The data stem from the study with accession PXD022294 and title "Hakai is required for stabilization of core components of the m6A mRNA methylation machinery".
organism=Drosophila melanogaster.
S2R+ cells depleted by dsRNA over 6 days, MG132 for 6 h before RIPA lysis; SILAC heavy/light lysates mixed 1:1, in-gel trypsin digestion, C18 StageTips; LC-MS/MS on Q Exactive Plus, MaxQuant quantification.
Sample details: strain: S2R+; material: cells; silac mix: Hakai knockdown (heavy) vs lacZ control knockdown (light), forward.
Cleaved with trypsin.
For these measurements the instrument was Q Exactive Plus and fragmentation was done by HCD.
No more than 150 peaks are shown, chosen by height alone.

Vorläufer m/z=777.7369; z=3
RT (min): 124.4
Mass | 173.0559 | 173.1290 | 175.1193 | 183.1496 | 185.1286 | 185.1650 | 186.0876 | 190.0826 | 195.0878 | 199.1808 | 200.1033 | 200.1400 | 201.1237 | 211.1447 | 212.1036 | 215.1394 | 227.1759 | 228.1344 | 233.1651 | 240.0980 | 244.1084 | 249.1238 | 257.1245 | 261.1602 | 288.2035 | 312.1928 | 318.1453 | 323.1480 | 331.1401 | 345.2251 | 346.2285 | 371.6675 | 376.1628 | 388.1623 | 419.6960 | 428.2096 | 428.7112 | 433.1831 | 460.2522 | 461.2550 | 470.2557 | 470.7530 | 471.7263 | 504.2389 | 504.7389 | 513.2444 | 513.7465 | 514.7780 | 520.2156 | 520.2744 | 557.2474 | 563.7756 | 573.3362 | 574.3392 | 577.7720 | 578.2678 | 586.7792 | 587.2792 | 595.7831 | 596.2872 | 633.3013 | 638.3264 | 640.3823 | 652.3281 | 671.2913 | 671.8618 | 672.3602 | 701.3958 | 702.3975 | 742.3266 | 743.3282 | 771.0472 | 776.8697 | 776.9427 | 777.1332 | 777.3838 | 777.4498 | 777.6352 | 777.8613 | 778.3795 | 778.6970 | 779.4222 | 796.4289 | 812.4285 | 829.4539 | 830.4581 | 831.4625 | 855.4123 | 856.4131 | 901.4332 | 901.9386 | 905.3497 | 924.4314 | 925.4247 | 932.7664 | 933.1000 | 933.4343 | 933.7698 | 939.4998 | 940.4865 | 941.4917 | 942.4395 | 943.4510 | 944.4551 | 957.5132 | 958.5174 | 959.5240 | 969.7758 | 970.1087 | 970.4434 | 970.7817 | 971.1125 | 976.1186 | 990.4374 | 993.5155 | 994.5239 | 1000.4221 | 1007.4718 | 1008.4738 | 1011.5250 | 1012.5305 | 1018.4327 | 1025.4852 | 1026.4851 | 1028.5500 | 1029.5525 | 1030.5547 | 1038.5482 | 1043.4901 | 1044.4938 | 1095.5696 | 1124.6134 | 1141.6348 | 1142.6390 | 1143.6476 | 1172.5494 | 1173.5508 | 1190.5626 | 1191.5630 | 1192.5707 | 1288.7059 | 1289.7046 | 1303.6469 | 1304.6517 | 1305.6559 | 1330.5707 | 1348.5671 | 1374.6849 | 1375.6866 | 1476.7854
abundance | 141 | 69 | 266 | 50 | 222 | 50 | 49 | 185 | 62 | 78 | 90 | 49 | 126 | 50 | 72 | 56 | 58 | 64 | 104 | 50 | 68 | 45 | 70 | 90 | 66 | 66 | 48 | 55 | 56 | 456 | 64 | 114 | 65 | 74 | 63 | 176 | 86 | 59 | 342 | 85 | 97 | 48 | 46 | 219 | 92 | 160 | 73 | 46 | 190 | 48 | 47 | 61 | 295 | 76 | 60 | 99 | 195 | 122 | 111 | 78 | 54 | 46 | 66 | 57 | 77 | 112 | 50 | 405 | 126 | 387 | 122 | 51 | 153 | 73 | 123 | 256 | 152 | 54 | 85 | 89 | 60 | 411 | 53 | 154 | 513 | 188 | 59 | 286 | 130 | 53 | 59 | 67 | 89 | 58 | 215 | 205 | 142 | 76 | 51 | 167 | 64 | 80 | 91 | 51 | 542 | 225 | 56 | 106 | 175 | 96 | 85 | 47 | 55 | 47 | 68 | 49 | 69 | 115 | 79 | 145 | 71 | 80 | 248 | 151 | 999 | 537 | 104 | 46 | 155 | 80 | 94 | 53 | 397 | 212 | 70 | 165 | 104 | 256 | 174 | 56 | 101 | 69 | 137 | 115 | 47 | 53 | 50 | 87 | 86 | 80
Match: GHQYANALSTFIAQQQIDGLR
Reliability: very high
PTMs: none | Formula: C102H159N31O32 | Calculated mass: 2330.1767 Da | Precursor error: +5.2 ppm | Share of listed intensity explained: 68% | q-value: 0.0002 | Measured neutral mass: 2330.189 Da | Order not fixed by the main ion series: G1-H2, Y4-A5
Peaks accounted for:
  175.1193 y1
  288.2035 y2
  345.2251 y3
  460.2522 y4
  573.3362 y5
  701.3958 y6
  829.4539 y7
  957.5132 y8
  1028.5500 y9
  514.7780 y9++
  1141.6348 y10
  1288.7059 y11
  1476.7854 y13
  195.0878 b2
  323.1480 b3
  557.2474 b5
  671.2913 b6
  742.3266 b7
  371.6675 b7++
  855.4123 b8
  428.2096 b8++
  942.4395 b9
  471.7263 b9++
  1043.4901 b10
  1190.5626 b11
  595.7831 b11++
  1303.6469 b12
  652.3281 b12++
  1374.6849 b13
  812.4285 y7-NH3
  939.4998 y8-H2O
  940.4865 y8-NH3
  470.2557 y8-H2O++
  1011.5250 y9-NH3
  1124.6134 y10-NH3
  419.6960 b8-NH3++
  924.4314 b9-H2O
  1025.4852 b10-H2O
  513.2444 b10-H2O++
  1172.5494 b11-H2O
  586.7792 b11-H2O++
  173.0559 DG internal
  173.1290 LS-CO internal
  185.1286 AL internal
  186.0876 AN internal
  200.1033 AQ internal
  201.1237 LS internal
  233.1651 FI-CO internal
  249.1238 TF internal
  257.1245 QQ internal
  261.1602 FI internal
  346.2285 y3 isotope
  428.7112 b8++ isotope
  461.2550 y4 isotope
  470.7530 y8-H2O++ isotope
  513.7465 b10-H2O++ isotope
  574.3392 y5 isotope
  587.2792 b11-H2O++ isotope
  596.2872 b11++ isotope
  702.3975 y6 isotope
  743.3282 b7 isotope
  830.4581 y7 isotope
  831.4625 y7 2nd isotope
  856.4131 b8 isotope
  941.4917 y8-NH3 isotope
  943.4510 b9 isotope
  944.4551 b9 2nd isotope
  958.5174 y8 isotope
  959.5240 y8 2nd isotope
  1012.5305 y9-NH3 isotope
  1026.4851 b10-H2O isotope
  1029.5525 y9 isotope
  1030.5547 y9 2nd isotope
  1044.4938 b10 isotope
  1142.6390 y10 isotope
  1143.6476 y10 2nd isotope
  1173.5508 b11-H2O isotope
  1191.5630 b11 isotope
  1192.5707 b11 2nd isotope
  1289.7046 y11 isotope
  1304.6517 b12 isotope
  1305.6559 b12 2nd isotope
  1375.6866 b13 isotope